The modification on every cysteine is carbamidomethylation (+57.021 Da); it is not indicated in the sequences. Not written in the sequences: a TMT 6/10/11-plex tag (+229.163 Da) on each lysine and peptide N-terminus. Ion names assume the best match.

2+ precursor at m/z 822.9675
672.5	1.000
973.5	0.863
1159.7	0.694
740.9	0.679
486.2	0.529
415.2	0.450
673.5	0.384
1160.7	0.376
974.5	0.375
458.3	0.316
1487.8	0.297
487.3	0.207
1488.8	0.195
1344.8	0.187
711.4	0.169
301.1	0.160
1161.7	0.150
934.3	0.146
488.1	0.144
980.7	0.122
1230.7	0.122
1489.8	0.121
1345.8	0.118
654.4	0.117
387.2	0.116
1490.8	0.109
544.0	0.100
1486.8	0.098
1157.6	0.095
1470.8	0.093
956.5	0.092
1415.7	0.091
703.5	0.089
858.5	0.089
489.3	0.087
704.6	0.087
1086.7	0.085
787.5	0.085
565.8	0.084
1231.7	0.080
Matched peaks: 672.5 = y(6), 787.5 = y(7) +D, 1159.7 = y(10) +PQF, 1230.7 = y(11) +A, 1344.8 = y(12) +N, 301.1 = b(1) +A, 415.2 = b(2) +N, 486.2 = b(3) +A, 711.4 = b(5) +PQ, 858.5 = b(6) +F, 973.5 = b(7) +D, 1086.7 = b(8) +L, 1157.6 = b(9) +A, 1470.8 = b(12) +TLV, 654.4 = y(6)-H2O, 956.5 = b(7)-NH3, 458.3 = a(3), 387.2 = y(3) or a(2), 487.3 = b(3) isotope, 673.5 = y(6) isotope, 974.5 = b(7) isotope, 1160.7 = y(10) isotope, 1231.7 = y(11) isotope, 1345.8 = y(12) isotope
Proposed peptide: ANAPQFDLATLVR
P(correct): 99%
Modified residues: only the fixed ones; Molecular formula: C71[13C]4H122N19[15N]O21; Monoisotopic mass: 1643.9198 Da; Precursor error: +0.4 ppm; Matched intensity: 72%; Cleavages seen: 9 of 12; Protein: Uncharacterized protein (PECAL_3P27740, A0A8J2X3C1); Measured neutral mass: 1643.920 Da

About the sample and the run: The sample was prepared from Pelagomonas calceolata. Cell pellets lysed, proteins reduced, alkylated, trypsin digested, C18 desalted, TMT10plex labelled with pooled reference channels, five sets fractionated by high-pH C18 and analysed on an LTQ Orbitrap Velos. Sample conditions: strain: CCMP1756; material: cells; medium: Aquil synthetic seawater; mixed conditions: iron replete, deplete and resupply at high and low light, day and night, plus pooled reference; fraction: 4. Peptides were generated by digestion with trypsin. Precursors were fragmented using CID; instrument: LTQ Orbitrap Velos. Fragments were measured at unit resolution, so match them within 0.5 m/z.